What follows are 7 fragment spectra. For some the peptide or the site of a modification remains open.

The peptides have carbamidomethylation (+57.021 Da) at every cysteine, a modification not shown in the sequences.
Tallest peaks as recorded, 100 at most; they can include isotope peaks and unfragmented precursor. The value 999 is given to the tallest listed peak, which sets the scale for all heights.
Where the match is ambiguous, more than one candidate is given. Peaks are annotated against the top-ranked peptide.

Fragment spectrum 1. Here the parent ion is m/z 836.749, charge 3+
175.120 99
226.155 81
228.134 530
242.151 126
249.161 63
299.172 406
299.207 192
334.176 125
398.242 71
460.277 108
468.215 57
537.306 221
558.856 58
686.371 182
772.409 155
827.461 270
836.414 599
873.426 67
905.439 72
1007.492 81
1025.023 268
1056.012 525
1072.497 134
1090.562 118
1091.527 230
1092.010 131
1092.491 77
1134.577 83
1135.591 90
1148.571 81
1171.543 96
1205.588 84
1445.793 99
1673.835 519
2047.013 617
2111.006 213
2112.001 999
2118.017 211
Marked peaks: y4 at 460.277 | y6 at 686.371 | y16^2 at 905.439 | y18^2 at 1007.492 | y19 at 2111.006 | y19^2 at 1056.012 | y20^2 at 1091.527 | b3 at 228.134 | b5 at 398.242 | y19-CH4SO at 2047.013 | internal AGVA at 299.172
Plausible peptides:
* VAGVAPGFIETEM(+15.99)TAGM(+15.99)KPEALEK (confidence 0.90)
Share of listed intensity explained: 37%
Observed mass: 2507.225 Da
Order taken from the database: V1-G3, G7-F8, I9-K18, P19-E20, A21-K24

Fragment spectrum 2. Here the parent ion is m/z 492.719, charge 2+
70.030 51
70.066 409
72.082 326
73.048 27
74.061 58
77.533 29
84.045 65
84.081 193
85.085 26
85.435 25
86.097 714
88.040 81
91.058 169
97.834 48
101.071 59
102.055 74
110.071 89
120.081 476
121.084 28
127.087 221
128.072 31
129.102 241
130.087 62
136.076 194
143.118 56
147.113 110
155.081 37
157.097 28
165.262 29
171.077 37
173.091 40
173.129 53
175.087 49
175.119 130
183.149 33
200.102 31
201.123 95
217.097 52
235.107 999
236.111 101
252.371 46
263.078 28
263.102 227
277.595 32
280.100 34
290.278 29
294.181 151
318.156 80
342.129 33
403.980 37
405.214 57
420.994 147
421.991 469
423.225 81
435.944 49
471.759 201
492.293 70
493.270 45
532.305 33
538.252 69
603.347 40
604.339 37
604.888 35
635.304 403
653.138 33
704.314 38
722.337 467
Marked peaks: y1 at 147.113 | y2 at 294.181 | y3 at 423.225 | y4 at 538.252 | y5 at 635.304 | y5^2 at 318.156 | y6 at 722.337 | b2 at 263.102 | y1-H2O at 129.102 | y1-NH3 at 130.087 | y3-H2O at 405.214 | a1 at 88.040 | a2 at 235.107 | internal PDE at 342.129 | Imm-P at 70.066 | Imm-E-H2O at 84.045 | Imm-K-NH3 at 84.081 | Imm-E at 102.055 | Imm-F at 120.081 | Imm-K-NH3+i at 85.085 | Imm-F+i at 121.084 | a2+i at 236.111
Plausible peptides:
* DFSPDEFK (confidence 0.99)
Share of listed intensity explained: 52%
Observed mass: 983.423 Da
Order taken from the database: D1-F2

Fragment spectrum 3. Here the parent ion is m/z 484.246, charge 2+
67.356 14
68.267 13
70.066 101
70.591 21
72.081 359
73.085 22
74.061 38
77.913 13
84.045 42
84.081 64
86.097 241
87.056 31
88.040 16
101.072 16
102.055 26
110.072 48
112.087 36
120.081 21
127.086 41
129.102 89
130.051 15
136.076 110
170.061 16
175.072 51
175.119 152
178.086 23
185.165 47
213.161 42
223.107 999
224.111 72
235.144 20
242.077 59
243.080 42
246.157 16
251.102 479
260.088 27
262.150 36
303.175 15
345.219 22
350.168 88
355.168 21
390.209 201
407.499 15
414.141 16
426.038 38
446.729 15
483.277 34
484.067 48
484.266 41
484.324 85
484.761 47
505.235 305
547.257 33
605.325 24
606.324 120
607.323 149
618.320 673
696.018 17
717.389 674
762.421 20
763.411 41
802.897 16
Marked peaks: y1 at 175.119 | y2 at 262.150 | y3 at 390.209 | y4 at 505.235 | y5 at 618.320 | y6 at 717.389 | b2 at 251.102 | b3 at 350.168 | a2 at 223.107 | internal VL-CO at 185.165 | internal VL at 213.161 | Imm-V at 72.081 | Imm-Q-NH3 at 84.045 | Imm-L/I at 86.097 | Imm-D at 88.040 | Imm-Q at 101.072 | Imm-R-NH3 at 112.087 | Imm-Y at 136.076 | Imm-V+i at 73.085 | a2+i at 224.111
Plausible peptides:
* SYVLDQSR (confidence 0.99)
Share of listed intensity explained: 74%
Observed mass: 966.477 Da
Order taken from the database: S1-Y2

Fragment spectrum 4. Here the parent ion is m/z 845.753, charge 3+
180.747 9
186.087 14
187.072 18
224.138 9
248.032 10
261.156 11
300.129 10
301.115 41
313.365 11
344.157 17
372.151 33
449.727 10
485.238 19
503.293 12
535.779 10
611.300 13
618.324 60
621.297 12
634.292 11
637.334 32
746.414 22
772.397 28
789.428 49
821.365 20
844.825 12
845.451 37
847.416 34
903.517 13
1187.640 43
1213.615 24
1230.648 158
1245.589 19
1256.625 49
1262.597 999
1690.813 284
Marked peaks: y11^2 at 637.334 | b2 at 187.072 | b12 at 1262.597 | y11-NH3 at 1256.625 | internal QDG at 301.115
Plausible peptides:
* GELM(+15.99)ALCTLEAGKSLQDGIDEIR (confidence 0.60)
Observed mass: 2534.237 Da

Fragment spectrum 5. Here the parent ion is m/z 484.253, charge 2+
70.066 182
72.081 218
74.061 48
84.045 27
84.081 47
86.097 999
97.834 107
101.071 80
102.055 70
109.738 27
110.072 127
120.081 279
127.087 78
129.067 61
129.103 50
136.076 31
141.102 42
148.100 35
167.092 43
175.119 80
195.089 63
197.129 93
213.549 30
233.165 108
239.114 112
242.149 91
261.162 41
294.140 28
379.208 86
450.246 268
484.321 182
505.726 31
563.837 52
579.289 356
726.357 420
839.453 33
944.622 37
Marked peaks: y1 at 175.119 | y3 at 379.208 | y4 at 450.246 | y5 at 579.289 | y6 at 726.357 | y7 at 839.453 | b2 at 129.067 | b3 at 242.149 | a2 at 101.071 | internal LF-CO at 233.165 | internal LF at 261.162 | Imm-E-H2O at 84.045 | Imm-L/I at 86.097 | Imm-E at 102.055 | Imm-F at 120.081
Plausible peptides:
* GALFEAFGR (confidence 0.99)
Share of listed intensity explained: 64%
Observed mass: 966.491 Da
Order taken from the database: G1-A2, F7-G8

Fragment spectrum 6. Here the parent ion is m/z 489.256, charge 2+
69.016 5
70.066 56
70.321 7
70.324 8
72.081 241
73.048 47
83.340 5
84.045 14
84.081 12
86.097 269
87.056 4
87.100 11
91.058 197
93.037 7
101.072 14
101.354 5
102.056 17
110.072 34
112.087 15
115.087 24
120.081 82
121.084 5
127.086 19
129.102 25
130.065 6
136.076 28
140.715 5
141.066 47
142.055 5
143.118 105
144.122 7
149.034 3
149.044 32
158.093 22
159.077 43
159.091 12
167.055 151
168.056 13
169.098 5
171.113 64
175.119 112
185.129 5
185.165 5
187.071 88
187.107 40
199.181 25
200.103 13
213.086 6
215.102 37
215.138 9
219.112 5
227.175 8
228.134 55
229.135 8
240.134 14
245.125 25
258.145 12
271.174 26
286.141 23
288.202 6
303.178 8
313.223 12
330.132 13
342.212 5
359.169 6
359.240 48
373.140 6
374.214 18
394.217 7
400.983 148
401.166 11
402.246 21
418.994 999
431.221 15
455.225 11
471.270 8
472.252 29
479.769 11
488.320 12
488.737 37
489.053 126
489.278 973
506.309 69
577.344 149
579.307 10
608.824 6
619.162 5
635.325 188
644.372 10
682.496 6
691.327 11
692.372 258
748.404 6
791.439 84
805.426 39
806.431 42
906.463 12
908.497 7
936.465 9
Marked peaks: y1 at 175.119 | y2 at 288.202 | y3 at 359.240 | y4 at 506.309 | y5 at 577.344 | y6 at 692.372 | y7 at 791.439 | y8 at 906.463 | b2 at 187.071 | b3 at 286.141 | b4 at 401.166 | y1-NH3 at 158.093 | y2-NH3 at 271.174 | y3-NH3 at 342.212 | a2 at 159.077 | a3 at 258.145 | Imm-V at 72.081 | Imm-L/I at 86.097 | Imm-R-NH3 at 112.087 | Imm-F at 120.081 | Imm-L/I+i at 87.100 | Imm-F+i at 121.084
Plausible peptides:
* ADVDAFALR (confidence 0.99)
Share of listed intensity explained: 28%
Observed mass: 976.497 Da
Order taken from the database: none

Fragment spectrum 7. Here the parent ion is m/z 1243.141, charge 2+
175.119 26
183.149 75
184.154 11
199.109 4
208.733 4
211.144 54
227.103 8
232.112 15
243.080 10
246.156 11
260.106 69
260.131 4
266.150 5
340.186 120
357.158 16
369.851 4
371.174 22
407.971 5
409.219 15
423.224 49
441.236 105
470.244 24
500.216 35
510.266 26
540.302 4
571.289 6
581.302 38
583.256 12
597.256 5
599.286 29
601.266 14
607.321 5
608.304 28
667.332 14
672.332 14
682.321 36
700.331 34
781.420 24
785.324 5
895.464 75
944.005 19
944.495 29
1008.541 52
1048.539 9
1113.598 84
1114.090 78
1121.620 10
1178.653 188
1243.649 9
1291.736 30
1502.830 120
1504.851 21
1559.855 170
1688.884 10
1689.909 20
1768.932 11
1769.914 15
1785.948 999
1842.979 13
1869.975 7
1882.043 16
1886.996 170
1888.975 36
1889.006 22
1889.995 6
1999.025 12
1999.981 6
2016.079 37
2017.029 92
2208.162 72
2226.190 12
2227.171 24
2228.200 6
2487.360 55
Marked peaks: y1 at 175.119 | y2 at 246.156 | y3 at 409.219 | y4 at 510.266 | y5 at 581.302 | y7 at 781.420 | y8 at 895.464 | y9 at 1008.541 | y10 at 1121.620 | y11 at 1178.653 | y12 at 1291.736 | y14 at 1502.830 | y15 at 1559.855 | y16 at 1688.884 | y17 at 1785.948 | y18 at 1886.996 | y18^2 at 944.005 | y21 at 2226.190 | y21^2 at 1113.598 | b2 at 260.106 | b3 at 357.158 | b4 at 470.244 | b5 at 599.286 | b6 at 700.331 | y17-NH3 at 1768.932 | y18-NH3 at 1869.975 | y19-NH3 at 1999.025 | y21-H2O at 2208.162 | b6-H2O at 682.321 | a2 at 232.112 | a5 at 571.289 | internal PI-CO at 183.149 | internal TP at 199.109 | internal PI at 211.144 | internal PE at 227.103 | internal PIE at 340.186 | internal CPI at 371.174 | internal PIET at 441.236 | internal CPIE at 500.216 | internal PEGPNI at 608.304 | internal PIETPE at 667.332 | internal PI-CO+i at 184.154 | y21^2+i at 1114.090
Plausible peptides:
* VCPIETPEGPNIGLINSLATYAR (confidence 0.99)
Share of listed intensity explained: 84%
Source protein: DNA-directed RNA polymerase subunit beta (rpoB, Q51561)
Residues: 563-585
Observed mass: 2484.267 Da
Order taken from the database: V1-C2, P10-N11, S17-L18

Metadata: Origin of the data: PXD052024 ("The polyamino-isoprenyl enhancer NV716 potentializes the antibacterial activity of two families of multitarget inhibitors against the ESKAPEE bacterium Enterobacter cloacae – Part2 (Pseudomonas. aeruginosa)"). Origin (species): Pseudomonas aeruginosa BWHPSA046. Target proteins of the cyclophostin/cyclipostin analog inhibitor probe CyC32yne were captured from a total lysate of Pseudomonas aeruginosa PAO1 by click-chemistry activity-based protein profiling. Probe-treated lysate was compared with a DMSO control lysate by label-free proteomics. Enzyme: trypsin. Source instrument: Q Exactive Plus. Fragment m/z values are singly charged equivalents where a charge could be assigned, and as recorded otherwise.